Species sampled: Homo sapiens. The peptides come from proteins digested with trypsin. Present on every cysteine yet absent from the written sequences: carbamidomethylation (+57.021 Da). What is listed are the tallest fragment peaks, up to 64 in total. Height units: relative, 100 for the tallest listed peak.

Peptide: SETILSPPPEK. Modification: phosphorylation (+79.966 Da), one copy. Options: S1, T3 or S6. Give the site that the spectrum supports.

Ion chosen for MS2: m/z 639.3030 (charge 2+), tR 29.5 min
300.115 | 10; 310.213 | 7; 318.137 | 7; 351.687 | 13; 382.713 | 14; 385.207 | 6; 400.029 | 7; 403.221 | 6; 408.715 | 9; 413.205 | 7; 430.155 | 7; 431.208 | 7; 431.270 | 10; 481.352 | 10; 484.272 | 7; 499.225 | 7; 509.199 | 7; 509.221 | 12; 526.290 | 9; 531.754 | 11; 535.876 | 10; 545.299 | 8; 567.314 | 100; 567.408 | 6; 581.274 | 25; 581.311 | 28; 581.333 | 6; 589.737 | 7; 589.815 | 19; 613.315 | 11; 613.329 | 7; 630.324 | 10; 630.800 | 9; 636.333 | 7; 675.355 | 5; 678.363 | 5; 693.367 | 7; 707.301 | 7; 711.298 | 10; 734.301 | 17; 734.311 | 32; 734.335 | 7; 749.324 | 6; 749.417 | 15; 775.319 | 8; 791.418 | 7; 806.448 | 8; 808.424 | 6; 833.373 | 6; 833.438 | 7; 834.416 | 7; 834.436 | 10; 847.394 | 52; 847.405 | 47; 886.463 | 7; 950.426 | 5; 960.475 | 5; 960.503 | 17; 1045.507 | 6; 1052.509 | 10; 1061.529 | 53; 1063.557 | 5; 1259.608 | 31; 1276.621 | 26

The modification is on S6: SETILS(+79.97)PPPEK. The modification must be on S6, not on T3, to fit b4 at 431.208, y6 at 734.311 and y7 at 847.394. What is seen for y6 at 734.311, y7 at 847.394 and y9 at 1061.529 fits S6 and does not fit S1.

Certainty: 99%
Fragment annotation: b3-H2O = 300.115, a4 = 403.221, b4-H2O = 413.205, b4 = 431.208, b5-H2O = 526.290, y5 = 567.314, b6-H3PO4 = 613.315, precursor-NH3^2+ = 630.800, y6-H3PO4 = 636.333, b6 = 711.298, y6 = 734.311, y7-H3PO4 = 749.417, y7 = 847.394, y8 = 960.475, y9 = 1061.529